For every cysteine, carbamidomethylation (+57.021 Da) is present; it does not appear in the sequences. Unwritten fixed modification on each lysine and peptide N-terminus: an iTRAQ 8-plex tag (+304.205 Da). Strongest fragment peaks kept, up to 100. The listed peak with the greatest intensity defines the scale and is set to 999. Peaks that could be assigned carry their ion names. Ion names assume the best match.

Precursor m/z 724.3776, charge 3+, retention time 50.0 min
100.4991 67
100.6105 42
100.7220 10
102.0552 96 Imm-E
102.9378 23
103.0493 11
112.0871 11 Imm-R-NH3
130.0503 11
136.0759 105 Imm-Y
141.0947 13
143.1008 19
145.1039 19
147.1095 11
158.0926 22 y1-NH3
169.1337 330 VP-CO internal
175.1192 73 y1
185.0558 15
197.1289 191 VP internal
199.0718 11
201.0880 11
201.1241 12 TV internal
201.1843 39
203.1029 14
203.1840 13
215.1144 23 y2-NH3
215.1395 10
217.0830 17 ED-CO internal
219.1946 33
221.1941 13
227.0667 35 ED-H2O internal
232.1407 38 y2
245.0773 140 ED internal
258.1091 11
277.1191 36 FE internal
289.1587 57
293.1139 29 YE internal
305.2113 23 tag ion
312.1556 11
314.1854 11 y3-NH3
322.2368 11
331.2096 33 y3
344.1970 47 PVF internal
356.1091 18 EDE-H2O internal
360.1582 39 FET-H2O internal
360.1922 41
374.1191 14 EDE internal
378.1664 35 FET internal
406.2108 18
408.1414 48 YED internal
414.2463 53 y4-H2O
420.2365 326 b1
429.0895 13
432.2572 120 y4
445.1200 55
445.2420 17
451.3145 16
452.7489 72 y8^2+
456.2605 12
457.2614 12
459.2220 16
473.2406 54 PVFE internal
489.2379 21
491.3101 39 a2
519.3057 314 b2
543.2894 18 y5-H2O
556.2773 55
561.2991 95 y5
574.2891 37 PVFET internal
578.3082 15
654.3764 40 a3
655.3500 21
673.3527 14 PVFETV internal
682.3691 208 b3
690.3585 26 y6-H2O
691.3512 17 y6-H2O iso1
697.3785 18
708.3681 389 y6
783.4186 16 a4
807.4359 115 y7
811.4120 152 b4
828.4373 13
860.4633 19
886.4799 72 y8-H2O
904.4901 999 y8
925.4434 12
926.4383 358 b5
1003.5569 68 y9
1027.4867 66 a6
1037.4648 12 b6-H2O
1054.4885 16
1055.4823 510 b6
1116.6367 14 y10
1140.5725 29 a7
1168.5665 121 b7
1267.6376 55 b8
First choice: DVYEDELVPVFETVGR - 0.99
Calculated mass: 2170.1101 Da
Precursor error: +0.4 ppm
Bonds covered: 15 of 15
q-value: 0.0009
Source protein: RNA-binding protein 47 (Rbm47, Q66H68)
Precursor neutral mass: 2170.111 Da
Stretches of unproven order: none

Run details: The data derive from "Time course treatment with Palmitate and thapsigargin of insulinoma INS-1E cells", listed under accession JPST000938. The sample was sourced from Rattus rattus. The sample: material: INS-1E insulinoma cells; strain: INS-1E. Proteins were digested with trypsin. Instrument = LTQ Orbitrap Velos; fragmentation = HCD.